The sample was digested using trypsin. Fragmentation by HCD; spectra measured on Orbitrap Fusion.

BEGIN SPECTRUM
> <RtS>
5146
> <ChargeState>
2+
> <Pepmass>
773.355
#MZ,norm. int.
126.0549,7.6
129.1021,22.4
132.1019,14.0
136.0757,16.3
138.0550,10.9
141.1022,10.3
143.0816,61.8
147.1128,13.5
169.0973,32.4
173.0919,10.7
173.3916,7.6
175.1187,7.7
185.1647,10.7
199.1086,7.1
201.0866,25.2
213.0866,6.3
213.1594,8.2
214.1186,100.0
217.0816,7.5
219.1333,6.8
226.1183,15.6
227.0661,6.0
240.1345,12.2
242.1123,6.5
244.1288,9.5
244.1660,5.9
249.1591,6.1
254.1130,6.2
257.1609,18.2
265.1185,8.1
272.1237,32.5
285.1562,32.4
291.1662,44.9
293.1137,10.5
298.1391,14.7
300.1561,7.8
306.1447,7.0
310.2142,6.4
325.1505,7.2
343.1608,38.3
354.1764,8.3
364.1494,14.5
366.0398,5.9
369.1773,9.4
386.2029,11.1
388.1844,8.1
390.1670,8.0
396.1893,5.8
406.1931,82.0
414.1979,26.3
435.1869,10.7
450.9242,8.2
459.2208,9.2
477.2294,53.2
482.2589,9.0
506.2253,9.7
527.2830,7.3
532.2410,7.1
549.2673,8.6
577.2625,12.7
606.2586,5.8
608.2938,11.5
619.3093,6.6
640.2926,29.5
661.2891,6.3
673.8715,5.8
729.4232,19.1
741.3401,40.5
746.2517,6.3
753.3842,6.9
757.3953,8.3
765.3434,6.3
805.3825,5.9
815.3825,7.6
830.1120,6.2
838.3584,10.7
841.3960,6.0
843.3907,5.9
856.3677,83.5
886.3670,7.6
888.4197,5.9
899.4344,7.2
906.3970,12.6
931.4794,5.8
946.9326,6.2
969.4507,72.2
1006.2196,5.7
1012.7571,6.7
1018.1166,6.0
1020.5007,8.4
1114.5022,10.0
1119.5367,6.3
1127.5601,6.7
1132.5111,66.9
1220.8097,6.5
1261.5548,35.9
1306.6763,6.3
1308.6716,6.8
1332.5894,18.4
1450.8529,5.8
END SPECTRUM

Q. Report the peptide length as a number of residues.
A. Residue count: 15.

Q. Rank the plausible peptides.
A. AAAAEYLDTYADGSK (very strong, 99%)

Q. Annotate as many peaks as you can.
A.
- 129.1021: y1-H2O
- 136.0757: imm. Y
- 143.0816: b2
- 147.1128: y1
- 173.0919: int. AE-CO
- 201.0866: int. AE
- 214.1186: b3
- 217.0816: int. DT
- 254.1130: int. AAE-H2O
- 257.1609: a4
- 265.1185: int. TY
- 272.1237: int. AAE
- 285.1562: b4
- 291.1662: y3
- 293.1137: int. EY
- 343.1608: int. AAAE
- 364.1494: int. AEY
- 386.2029: a5
- 388.1844: y4-H2O
- 396.1893: b5-H2O
- 406.1931: y4
- 414.1979: b5
- 435.1869: int. AAEY
- 459.2208: y5-H2O
- 477.2294: y5
- 549.2673: a6
- 577.2625: b6
- 640.2926: y6
- 741.3401: y7
- 838.3584: y8-H2O
- 856.3677: y8
- 969.4507: y9
- 1114.5022: y10-H2O
- 1132.5111: y10
- 1261.5548: y11
- 1332.5894: y12

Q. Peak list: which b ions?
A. b2, b3, b4, b5 and b6.

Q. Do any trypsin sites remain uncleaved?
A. Missed cleavages: none.

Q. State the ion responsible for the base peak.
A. You are looking at b3 at m/z 214.1186, which corresponds to the first 3 residues (AAA), charge 1+.